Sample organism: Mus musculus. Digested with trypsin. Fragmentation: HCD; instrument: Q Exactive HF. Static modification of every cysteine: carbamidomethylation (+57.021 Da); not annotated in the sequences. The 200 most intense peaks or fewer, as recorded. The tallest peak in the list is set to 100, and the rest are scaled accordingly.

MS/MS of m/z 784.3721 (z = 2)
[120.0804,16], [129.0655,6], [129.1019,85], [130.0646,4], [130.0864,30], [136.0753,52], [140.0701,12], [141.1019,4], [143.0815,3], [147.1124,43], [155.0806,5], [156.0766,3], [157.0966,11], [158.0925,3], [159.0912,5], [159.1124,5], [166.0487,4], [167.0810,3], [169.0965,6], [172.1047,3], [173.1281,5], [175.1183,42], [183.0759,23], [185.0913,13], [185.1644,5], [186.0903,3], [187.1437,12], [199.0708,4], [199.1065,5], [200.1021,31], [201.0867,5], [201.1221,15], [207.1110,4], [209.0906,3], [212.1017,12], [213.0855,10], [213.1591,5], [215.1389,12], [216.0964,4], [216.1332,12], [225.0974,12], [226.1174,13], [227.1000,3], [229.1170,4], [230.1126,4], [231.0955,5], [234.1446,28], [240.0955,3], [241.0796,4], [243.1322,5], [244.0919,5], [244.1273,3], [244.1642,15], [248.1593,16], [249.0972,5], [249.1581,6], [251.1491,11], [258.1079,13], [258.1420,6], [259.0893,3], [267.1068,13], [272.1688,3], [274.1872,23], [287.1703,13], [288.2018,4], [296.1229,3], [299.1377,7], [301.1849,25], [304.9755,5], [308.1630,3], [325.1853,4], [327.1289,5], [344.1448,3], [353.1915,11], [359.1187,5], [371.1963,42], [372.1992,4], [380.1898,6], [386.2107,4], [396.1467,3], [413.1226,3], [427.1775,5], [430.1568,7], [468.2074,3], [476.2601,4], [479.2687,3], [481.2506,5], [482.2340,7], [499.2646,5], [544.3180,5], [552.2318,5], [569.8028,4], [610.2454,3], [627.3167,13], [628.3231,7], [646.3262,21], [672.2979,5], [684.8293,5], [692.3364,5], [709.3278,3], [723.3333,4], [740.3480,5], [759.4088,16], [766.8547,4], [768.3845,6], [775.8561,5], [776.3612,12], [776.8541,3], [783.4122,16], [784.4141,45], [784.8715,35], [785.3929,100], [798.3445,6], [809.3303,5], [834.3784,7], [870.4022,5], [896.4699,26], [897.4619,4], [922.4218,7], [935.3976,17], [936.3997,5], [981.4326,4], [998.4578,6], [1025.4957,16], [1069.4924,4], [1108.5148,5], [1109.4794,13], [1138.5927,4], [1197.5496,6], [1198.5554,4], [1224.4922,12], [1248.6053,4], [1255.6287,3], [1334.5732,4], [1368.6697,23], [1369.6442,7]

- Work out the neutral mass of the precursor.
  Mass (neutral) 1566.730 Da, computed as (m/z − 1.00728) × 2.

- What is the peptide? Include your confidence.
  AQN[Deamidated]DIEHLFQHSK (0.99)

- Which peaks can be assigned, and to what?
  y1-H2O 129.1019; y1 147.1124; y3 371.1963; b2 200.1021; y1-NH3 130.0864; y2 234.1446; y7 896.4699; y11 1368.6697; b2-NH3 183.0759; y5 646.3262; y6 759.4088; imm. F 120.0804; y10²⁺ 627.3167; y2-H2O 216.1332; y3-H2O 353.1915; y4-NH3 482.2340; b8 922.4218; b4 430.1568; b10 1197.5496; int. IEH 380.1898; y4-H2O 481.2506; parent-NH3²⁺ 775.8561; y12-NH3²⁺ 740.3480; y11²⁺ 684.8293; y4 499.2646; b7 809.3303; int. QN[Deamidated]D 359.1187; y9 1138.5927; b9 1069.4924; b10 isotope 1198.5554; y3 isotope 372.1992; y9²⁺ 569.8028; int. N[Deamidated]DI 344.1448; b4-NH3 413.1226; a2 172.1047

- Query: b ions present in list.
  b2, b4, b7, b8, b9 and b10.

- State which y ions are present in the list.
  y1, y2, y3, y4, y5, y6, y7, y9, y10 and y11.

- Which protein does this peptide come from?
  Protein CIP2A (Cip2a, Q8BWY9), residues 705 to 717.

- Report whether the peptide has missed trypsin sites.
  The peptide contains none.